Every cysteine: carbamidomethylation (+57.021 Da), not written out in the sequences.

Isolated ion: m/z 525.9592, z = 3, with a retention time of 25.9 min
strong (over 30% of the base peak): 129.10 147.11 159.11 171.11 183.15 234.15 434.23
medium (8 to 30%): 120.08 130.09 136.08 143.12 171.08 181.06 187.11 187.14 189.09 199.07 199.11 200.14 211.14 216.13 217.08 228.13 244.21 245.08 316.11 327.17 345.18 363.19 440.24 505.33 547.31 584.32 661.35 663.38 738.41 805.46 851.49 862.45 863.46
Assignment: PTPIASASIAQVHGAR
Estimated probability: 80%
Competing matches: other (20%)
Annotated peaks:
171.11 a2
199.11 b2
440.24 y4
584.32 y12^2+
738.41 y7
851.49 y8

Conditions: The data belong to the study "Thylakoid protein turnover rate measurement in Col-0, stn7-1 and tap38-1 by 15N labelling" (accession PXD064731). The biological material was derived from Arabidopsis thaliana. Recorded for this sample: strain: Col-0; genotype: wild type; treatment: 15N metabolic labelling. The protease here was trypsin. The instrument was Orbitrap Exploris 240, and the fragmentation method was HCD.